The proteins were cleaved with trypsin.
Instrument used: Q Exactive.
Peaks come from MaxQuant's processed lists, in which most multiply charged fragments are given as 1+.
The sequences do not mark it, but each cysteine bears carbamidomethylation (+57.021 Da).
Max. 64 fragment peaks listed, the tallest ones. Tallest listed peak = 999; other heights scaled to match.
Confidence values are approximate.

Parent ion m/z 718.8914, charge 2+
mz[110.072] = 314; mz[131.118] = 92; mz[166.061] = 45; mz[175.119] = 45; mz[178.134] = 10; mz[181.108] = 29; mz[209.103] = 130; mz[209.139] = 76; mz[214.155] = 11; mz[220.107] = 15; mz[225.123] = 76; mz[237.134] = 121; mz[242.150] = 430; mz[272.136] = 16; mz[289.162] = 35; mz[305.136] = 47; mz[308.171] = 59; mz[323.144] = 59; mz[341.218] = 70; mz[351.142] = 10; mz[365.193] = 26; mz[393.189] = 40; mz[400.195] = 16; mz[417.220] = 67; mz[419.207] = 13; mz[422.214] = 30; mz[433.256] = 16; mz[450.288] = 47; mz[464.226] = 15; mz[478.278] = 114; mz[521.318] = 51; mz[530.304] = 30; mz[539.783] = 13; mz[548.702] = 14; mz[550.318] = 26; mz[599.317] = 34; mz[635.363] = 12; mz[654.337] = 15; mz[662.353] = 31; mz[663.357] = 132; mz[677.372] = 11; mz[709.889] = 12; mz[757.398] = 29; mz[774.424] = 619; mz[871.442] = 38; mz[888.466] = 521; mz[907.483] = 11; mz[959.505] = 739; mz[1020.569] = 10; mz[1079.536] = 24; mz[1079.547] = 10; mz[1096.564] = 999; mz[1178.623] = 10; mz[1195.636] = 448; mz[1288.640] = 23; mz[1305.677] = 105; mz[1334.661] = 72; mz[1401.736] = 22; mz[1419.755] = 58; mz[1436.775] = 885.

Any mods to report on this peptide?
None to report.

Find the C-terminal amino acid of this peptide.
It is arginine (R).

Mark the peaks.
110.07 Imm-H | 175.12 y1 | 181.11 int(HA-CO) | 209.10 int(HA) | 209.14 int(VH-CO) | 214.16 a2 | 225.12 b2-NH3 | 237.13 int(VH) | 242.15 b2 | 272.14 y2-NH3 | 289.16 y2 | 308.17 int(VHA) | 323.14 int(HAN) | 341.22 b3 | 365.19 int(QVH) | 400.20 y3-NH3 | 417.22 y3 | 422.21 int(VHAN) | 478.28 b4 | 530.30 y4 | 635.36 a6 | 662.35 y11^2+ | 663.36 b6 | 677.37 y5 | 709.89 parent-H2O^2+ | 757.40 y6-NH3 | 774.42 y6 | 871.44 y7-NH3 | 888.47 y7 | 907.48 b8 | 959.51 y8 | 1020.57 b9 | 1079.54 y9-NH3 | 1096.56 y9 | 1195.64 y10 | 1436.78 parent

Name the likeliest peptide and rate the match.
IQVHANPFLQNR (prob. 99%)